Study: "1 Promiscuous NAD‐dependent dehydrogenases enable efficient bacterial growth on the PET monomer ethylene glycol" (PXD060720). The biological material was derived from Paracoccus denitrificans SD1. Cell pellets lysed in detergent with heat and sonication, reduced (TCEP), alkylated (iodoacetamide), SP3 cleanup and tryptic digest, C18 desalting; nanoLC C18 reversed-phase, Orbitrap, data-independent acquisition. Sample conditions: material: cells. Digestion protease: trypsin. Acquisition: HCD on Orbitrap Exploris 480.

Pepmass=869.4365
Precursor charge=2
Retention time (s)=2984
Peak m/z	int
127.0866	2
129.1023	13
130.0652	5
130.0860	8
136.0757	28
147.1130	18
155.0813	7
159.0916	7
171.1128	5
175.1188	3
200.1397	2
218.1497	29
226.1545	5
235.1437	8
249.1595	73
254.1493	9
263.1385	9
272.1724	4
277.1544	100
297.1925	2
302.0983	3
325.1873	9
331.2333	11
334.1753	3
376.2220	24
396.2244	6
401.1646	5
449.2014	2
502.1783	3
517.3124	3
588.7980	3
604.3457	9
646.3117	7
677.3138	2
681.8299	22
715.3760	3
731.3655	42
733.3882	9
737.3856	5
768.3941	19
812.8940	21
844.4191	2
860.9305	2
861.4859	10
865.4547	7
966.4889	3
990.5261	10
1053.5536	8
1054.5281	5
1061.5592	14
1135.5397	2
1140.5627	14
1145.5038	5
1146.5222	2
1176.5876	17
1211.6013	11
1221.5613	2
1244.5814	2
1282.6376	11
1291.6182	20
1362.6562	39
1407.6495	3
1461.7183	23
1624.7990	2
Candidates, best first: {"IYVADDAEKESWLAK": 0.99}
Formula: C79H120N18O26
Monoisotopic mass: 1736.8621 Da
Precursor error: -2.1 ppm
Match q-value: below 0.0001
From protein: DNA topoisomerase 4 subunit B (parE, A1B339)
Protein positions: 560-574
Protein's organism: Paracoccus denitrificans
Neutral mass: 1736.858 Da
Explained peaks:
129.1023 → y1-H2O
130.0860 → y1-NH3
136.0757 → imm Y
147.1130 → y1
159.0916 → imm W
171.1128 → internal VA
200.1397 → y2-H2O
218.1497 → y2
235.1437 → internal YV-CO
249.1595 → a2
263.1385 → internal YV
277.1544 → b2
302.0983 → internal ADD
331.2333 → y3
334.1753 → internal YVA
376.2220 → b3
401.1646 → internal VADD
449.2014 → internal YVAD
517.3124 → y4
588.7980 → y10²⁺
604.3457 → y5
646.3117 → y11²⁺
677.3138 → b6
681.8299 → y12²⁺
715.3760 → y6-H2O
731.3655 → y13²⁺
733.3882 → y6
812.8940 → y14²⁺
860.9305 → parent-NH3²⁺
861.4859 → y7
990.5261 → y8
1061.5592 → y9
1176.5876 → y10
1221.5613 → b11
1291.6182 → y11
1362.6562 → y12
1407.6495 → b12
1461.7183 → y13
1624.7990 → y14